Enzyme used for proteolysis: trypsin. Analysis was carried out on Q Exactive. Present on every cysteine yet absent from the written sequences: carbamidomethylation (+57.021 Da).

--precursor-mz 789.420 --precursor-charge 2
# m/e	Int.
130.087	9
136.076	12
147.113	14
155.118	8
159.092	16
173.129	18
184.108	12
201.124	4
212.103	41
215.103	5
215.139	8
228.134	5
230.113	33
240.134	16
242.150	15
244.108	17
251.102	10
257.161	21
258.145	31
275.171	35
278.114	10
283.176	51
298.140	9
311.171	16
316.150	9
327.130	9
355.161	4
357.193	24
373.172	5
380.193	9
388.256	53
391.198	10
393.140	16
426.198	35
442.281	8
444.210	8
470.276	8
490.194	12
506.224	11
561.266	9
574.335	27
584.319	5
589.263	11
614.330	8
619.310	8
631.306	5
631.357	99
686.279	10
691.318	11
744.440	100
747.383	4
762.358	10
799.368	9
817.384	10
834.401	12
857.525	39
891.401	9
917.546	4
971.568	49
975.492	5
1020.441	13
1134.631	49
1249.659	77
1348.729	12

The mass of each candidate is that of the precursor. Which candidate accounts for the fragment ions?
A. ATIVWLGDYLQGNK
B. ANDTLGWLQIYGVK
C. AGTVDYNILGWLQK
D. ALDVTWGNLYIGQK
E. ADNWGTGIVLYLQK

Candidate C, AGTVDYNILGWLQK. Matched ions (b and y): 1 for A, 1 for B, 14 for C, 2 for D and 3 for E.

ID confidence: 99%
Ion assignments: 130.087 is y1-NH3; 136.076 is Y immonium; 147.113 is y1; 159.092 is W immonium; 173.129 is int(TV-CO); 201.124 is int(TV); 212.103 is b3-H2O; 215.103 is int(VD); 228.134 is int(NI); 230.113 is b3; 242.150 is int(LQ); 244.108 is int(GW); 257.161 is y2-H2O; 258.145 is y2-NH3; 275.171 is y2; 278.114 is int(YN); 298.140 is int(TVD-H2O); 311.171 is b4-H2O; 316.150 is int(TVD); 357.193 is int(LGW); 373.172 is int(GTVD); 388.256 is y3; 391.198 is int(YNI); 393.140 is int(DYN); 426.198 is b5-H2O; 444.210 is b5; 470.276 is int(ILGW); 506.224 is int(DYNI); 574.335 is y4; 589.263 is b6-H2O; 614.330 is y5-NH3; 631.357 is y5; 744.440 is y6; 834.401 is b8; 857.525 is y7; 971.568 is y8; 1134.631 is y9; 1249.659 is y10; 1348.729 is y11